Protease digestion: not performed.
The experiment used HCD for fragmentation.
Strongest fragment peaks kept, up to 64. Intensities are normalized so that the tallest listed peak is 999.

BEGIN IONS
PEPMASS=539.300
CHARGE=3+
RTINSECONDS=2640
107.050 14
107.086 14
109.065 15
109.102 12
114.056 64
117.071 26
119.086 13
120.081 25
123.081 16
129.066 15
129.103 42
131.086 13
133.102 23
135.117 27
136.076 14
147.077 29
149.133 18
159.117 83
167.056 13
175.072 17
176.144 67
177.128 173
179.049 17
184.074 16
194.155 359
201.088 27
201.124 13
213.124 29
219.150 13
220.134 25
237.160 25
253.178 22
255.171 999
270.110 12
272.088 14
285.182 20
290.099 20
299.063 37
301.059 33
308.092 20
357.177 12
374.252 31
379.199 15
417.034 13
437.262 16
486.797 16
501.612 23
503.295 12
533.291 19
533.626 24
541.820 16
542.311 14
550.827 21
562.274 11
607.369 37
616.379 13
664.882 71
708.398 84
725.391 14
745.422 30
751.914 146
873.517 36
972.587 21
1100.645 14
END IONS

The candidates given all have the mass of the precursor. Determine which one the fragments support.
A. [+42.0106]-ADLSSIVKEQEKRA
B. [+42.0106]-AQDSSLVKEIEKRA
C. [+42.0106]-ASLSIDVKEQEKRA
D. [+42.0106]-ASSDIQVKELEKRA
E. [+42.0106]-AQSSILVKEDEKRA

D, peptide [+42.0106]-ASSDIQVKELEKRA. Matches among the b and y ions: 6 for A, 10 for B, 6 for C, 16 for D and 4 for E.

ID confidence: confident
Assignments: [(114.056, "b1"), (201.088, "b2"), (270.110, "b3-H2O"), (272.088, "SSD-H2O internal"), (290.099, "SSD internal"), (357.177, "DIQ internal"), (374.252, "y3"), (437.262, "y7 2+"), (486.797, "y8 2+"), (501.612, "y13 3+"), (503.295, "y4"), (533.291, "p-H2O 3+"), (533.626, "p-H2O 3+ isotope"), (541.820, "y9-H2O 2+"), (542.311, "y9-NH3 2+"), (550.827, "y9 2+"), (607.369, "y10 2+"), (616.379, "y5"), (664.882, "y11 2+"), (708.398, "y12 2+"), (745.422, "y6"), (751.914, "y13 2+"), (873.517, "y7"), (972.587, "y8"), (1100.645, "y9")]